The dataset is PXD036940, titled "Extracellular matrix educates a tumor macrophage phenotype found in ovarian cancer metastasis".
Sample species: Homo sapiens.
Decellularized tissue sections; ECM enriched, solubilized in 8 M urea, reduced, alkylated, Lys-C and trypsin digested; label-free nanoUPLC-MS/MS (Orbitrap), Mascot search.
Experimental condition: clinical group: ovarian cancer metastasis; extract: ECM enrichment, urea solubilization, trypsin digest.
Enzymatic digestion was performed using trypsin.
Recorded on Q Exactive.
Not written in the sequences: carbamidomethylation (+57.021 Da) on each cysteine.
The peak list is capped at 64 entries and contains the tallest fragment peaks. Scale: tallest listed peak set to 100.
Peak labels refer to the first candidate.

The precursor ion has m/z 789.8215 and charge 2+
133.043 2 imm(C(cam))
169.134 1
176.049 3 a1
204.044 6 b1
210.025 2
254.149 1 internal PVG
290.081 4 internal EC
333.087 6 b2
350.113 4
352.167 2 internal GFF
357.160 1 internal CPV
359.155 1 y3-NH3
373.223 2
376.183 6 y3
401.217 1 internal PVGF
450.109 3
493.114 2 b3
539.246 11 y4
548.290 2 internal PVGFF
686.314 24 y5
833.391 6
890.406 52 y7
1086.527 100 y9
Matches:
  [Carbamyl]-CECPVGFFYNDK (probable)
Modified residues: carbamylation on the N-terminus; Formula: C69H95N17O22S2; Share of listed intensity explained: 93%; Bond coverage: 7 of 11; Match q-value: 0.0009; Precursor neutral mass: 1577.628 Da; Residues whose order the peaks leave open: P4-V5, G6-F7, N10-K12